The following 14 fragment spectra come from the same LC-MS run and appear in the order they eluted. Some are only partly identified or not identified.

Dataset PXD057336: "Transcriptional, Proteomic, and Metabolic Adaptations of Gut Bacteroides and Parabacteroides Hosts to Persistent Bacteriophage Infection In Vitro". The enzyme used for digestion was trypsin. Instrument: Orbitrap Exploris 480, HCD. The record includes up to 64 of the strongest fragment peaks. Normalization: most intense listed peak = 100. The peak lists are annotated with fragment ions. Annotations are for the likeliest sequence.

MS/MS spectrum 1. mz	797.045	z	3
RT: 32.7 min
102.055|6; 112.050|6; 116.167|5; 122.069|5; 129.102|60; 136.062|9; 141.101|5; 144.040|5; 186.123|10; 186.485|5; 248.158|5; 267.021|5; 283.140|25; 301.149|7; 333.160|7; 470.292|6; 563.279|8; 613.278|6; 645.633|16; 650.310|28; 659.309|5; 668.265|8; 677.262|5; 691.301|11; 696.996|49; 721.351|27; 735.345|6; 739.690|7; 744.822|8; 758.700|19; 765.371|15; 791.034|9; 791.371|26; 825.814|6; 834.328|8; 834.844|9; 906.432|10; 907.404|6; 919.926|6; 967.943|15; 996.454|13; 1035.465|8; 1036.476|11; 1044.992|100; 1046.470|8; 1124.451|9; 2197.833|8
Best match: no peptide assigned
Precursor neutral mass: 2388.113 Da
Several fragments fit a peptide of similar m/z: M(ox)GKPEEM(ox)ETGTEENAASGSGNTK/3 at m/z 796.33, with 248.158: y2 | 333.160: b3 | 563.279: y6 | 650.310: y7 | 721.351: y8 | 906.432: y10 | 1035.465: y11

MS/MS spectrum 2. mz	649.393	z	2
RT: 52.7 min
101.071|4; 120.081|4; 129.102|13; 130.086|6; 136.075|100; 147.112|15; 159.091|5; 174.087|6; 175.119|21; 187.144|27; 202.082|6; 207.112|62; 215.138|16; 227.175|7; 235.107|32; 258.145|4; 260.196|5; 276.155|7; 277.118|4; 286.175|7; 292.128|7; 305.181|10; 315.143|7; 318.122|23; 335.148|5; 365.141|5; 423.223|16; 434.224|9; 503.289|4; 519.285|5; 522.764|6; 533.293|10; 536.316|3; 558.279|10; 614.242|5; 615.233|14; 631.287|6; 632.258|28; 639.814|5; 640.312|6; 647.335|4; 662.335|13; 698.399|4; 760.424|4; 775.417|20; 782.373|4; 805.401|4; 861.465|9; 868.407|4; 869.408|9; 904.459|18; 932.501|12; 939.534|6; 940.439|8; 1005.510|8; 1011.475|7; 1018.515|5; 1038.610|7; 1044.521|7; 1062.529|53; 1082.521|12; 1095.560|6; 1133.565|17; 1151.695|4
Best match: not identified
Precursor neutral mass: 1296.771 Da
Several fragments fit a peptide of similar m/z: YAGTELEVEGTK/2 at m/z 648.82, with 147.112: y1 | 235.107: b2 | 292.128: b3 | 305.181: y3 | 434.224: y4 | 533.293: y5 | 662.335: y6 | 775.417: y7 | 904.459: y8 | 1005.510: y9 | 1062.529: y10 | 1133.565: y11

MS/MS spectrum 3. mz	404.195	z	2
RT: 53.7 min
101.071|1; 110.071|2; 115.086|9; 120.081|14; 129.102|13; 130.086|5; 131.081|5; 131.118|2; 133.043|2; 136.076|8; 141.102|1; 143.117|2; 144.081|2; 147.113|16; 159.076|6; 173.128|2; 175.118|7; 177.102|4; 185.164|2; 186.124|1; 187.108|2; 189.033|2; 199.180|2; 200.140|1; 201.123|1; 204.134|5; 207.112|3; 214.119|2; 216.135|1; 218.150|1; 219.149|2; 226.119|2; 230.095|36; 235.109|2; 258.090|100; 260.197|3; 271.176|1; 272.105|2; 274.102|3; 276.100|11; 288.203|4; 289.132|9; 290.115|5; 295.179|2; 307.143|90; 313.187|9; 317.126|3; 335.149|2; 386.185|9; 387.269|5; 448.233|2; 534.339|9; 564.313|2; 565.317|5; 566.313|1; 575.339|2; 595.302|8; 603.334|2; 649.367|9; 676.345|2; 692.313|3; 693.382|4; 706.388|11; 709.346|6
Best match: not identified
Precursor neutral mass: 806.375 Da

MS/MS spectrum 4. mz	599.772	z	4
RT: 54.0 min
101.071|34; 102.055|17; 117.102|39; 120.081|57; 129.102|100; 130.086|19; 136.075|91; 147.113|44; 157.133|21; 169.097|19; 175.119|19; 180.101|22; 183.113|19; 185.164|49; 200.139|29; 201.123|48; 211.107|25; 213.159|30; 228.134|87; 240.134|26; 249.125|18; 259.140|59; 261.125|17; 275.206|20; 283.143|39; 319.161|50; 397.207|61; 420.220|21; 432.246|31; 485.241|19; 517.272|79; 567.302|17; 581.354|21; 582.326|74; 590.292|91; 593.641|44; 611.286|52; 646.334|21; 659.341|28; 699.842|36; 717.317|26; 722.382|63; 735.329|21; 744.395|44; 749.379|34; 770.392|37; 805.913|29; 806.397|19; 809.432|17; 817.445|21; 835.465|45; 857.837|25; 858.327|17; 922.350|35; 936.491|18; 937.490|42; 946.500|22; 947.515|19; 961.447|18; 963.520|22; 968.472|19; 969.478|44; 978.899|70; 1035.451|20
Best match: unassigned
Precursor neutral mass: 2395.059 Da

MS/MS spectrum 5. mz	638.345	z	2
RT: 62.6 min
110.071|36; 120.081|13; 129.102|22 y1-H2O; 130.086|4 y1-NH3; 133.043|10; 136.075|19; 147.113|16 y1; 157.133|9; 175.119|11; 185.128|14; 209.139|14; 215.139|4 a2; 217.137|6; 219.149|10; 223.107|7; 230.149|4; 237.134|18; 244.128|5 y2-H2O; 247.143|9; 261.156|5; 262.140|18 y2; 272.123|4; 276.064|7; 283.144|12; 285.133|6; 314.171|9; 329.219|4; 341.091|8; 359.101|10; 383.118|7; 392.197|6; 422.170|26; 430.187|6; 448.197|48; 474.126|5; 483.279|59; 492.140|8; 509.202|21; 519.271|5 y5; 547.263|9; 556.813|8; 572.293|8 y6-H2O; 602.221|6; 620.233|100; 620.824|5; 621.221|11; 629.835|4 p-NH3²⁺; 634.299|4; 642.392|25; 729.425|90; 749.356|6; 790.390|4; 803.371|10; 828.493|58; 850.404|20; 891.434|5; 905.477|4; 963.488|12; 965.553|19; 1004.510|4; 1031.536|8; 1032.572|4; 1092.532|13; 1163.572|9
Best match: IERTVSAISGDK
Est. probability: 35%
Alternative assignments: ITLNLSSEAAEK, 10%; something unlisted, 55%
Precursor neutral mass: 1274.675 Da

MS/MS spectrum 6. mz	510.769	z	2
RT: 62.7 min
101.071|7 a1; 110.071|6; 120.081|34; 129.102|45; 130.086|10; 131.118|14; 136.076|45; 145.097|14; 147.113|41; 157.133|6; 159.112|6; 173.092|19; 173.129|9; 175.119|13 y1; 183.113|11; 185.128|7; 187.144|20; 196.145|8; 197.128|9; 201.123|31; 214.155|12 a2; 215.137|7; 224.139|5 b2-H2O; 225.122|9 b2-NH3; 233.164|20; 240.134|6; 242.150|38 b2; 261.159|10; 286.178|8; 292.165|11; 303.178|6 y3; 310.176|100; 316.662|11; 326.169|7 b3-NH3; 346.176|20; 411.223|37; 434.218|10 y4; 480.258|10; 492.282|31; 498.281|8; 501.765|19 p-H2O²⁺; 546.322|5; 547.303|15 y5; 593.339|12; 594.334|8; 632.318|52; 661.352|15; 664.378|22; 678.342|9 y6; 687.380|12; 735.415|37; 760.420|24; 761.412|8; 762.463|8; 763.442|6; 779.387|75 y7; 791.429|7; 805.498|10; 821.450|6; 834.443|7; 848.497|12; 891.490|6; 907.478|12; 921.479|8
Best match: QLTMLMGAR
Est. probability: 95%
PTMs: none | Matched intensity: 20% | Cleavages seen: 6 of 8 | Precursor neutral mass: 1019.523 Da | Order not shown by the fragments: Q1-L2, G7-A8
Probably mixed in: TAIAALAAYR/2 at m/z 510.79, with 173.092: b2 | 286.178: b3 | 480.258: y4 | 593.339: y5 | 664.378: y6 | 735.415: y7 | 848.497: y8

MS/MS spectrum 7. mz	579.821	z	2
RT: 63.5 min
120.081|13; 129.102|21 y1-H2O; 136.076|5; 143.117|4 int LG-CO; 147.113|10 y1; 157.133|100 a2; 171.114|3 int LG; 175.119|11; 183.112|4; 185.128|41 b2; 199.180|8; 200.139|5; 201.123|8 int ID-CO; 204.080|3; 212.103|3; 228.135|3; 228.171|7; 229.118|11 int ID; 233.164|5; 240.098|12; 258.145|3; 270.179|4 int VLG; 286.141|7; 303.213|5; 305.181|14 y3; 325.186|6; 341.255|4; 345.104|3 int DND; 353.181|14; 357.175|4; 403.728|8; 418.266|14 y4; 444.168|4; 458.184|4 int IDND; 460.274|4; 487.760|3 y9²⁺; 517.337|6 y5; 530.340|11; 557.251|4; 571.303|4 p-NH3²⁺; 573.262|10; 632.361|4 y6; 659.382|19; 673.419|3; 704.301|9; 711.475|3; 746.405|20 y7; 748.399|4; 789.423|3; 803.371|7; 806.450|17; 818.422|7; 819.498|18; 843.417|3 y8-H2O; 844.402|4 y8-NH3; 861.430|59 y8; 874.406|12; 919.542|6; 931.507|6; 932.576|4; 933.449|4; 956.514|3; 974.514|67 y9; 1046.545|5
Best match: AIIDNDVLGTK
Est. probability: 99%
PTMs: none | Matched intensity: 58% | Cleavages seen: 8 of 10 | Precursor neutral mass: 1157.627 Da | Order not shown by the fragments: A1-I2, G9-T10
Probably mixed in: DGIAVMPDADR/2 at m/z 580.27, with 175.119: y1 | 286.141: b3 | 357.175: b4 | 573.262: y5 | 704.301: y6 | 803.371: y7 | 874.406: y8

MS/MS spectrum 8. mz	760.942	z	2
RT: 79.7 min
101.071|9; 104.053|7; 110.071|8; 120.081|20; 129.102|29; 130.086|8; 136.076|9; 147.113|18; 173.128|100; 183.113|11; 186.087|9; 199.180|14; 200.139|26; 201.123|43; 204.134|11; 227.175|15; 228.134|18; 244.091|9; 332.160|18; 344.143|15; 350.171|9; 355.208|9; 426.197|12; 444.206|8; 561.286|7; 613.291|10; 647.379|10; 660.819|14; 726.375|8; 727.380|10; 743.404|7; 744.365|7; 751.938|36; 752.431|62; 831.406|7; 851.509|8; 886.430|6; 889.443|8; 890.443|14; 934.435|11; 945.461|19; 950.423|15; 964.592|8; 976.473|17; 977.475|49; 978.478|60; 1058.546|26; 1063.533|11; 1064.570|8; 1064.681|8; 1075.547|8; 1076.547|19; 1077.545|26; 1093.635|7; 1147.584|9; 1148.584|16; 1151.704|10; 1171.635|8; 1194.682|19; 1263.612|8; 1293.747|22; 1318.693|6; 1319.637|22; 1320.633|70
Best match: unknown
Precursor neutral mass: 1519.869 Da

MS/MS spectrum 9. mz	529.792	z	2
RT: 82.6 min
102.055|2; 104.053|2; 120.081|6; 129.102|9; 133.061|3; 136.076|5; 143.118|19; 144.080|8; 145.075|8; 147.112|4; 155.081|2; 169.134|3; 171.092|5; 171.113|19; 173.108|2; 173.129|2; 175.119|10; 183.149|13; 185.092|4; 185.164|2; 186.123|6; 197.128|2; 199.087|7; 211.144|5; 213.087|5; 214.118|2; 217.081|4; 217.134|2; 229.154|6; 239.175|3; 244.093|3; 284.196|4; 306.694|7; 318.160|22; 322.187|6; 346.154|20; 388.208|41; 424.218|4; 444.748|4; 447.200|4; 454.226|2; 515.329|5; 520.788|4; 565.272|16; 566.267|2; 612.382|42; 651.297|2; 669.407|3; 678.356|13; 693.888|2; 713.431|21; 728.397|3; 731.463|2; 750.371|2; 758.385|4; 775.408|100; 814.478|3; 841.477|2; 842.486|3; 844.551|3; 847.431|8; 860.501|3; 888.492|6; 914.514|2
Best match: unidentified
Precursor neutral mass: 1057.569 Da

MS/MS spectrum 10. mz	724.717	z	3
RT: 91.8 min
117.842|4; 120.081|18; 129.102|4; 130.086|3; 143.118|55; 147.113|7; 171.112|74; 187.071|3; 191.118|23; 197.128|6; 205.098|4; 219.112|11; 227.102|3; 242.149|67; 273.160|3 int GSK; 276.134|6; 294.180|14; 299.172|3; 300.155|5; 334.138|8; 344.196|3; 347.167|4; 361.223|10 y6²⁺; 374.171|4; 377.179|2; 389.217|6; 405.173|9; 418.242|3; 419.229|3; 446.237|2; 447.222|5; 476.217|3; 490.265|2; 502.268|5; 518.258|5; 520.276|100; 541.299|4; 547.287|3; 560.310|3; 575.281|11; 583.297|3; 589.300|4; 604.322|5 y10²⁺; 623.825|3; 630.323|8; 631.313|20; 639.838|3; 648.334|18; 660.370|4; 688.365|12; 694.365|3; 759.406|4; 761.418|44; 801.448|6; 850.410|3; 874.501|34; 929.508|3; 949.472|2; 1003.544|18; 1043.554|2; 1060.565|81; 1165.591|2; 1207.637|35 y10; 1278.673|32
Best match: GLLGSKYFVQTC(cam)PFVSQIK
Est. probability: 35%
Alternative assignments: something unlisted, 65%
Precursor neutral mass: 2171.129 Da

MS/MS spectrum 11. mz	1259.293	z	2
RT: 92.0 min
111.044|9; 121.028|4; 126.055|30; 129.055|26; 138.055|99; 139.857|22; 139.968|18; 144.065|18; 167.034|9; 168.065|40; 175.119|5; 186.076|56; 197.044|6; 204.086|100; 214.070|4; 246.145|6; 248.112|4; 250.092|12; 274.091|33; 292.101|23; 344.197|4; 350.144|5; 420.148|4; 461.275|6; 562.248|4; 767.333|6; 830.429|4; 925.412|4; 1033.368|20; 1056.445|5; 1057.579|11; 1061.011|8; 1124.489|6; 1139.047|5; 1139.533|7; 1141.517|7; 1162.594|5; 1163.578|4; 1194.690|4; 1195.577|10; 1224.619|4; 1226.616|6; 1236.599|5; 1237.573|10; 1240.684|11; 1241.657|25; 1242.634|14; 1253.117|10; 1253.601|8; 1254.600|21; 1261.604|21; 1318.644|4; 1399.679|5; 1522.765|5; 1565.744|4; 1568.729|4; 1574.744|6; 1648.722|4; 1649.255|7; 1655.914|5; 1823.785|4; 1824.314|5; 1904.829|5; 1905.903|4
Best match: unassigned
Precursor neutral mass: 2516.571 Da

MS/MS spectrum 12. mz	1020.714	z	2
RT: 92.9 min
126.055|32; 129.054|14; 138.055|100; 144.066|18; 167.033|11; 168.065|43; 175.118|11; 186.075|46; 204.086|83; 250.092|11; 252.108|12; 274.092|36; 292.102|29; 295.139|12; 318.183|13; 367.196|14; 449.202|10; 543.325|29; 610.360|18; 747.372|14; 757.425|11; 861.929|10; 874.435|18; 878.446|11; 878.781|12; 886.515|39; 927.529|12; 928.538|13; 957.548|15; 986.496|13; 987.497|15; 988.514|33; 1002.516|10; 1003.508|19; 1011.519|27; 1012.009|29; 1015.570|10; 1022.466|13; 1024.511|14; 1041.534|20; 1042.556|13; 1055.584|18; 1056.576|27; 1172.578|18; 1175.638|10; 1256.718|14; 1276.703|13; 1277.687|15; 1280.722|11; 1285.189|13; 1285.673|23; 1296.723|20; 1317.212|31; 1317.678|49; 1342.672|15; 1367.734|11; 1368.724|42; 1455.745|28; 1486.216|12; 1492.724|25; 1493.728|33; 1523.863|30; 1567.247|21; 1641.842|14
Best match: unknown
Precursor neutral mass: 2039.413 Da

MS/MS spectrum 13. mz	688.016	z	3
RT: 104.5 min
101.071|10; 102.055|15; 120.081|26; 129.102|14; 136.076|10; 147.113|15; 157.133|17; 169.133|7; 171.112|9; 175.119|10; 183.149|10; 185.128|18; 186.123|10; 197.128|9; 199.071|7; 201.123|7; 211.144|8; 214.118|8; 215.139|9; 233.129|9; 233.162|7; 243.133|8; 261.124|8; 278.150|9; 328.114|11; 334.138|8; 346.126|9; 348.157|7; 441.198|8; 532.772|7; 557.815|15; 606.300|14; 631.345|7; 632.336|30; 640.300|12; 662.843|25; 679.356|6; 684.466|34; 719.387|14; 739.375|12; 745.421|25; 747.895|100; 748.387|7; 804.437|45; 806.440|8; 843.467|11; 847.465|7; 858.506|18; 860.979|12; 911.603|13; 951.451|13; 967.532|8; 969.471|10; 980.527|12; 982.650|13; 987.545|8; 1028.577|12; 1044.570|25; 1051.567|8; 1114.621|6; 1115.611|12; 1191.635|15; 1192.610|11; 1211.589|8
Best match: unidentified
Precursor neutral mass: 2061.026 Da
Several fragments fit a peptide of similar m/z: ALFGELLSEIQR/2 at m/z 688.38, with 175.119: y1 | 185.128: b2 | 631.345: b6 | 632.336: y5 | 745.421: y6 | 858.506: y7 | 987.545: y8 | 1044.570: y9 | 1191.635: y10

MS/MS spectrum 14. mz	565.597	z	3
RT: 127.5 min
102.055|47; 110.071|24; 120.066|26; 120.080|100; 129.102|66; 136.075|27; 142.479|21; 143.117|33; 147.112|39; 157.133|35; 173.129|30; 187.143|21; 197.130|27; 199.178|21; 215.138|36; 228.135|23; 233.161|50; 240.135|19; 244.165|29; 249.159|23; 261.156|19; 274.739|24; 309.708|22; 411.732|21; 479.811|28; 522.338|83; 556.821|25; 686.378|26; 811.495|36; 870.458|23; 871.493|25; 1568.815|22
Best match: none found
Precursor neutral mass: 1693.769 Da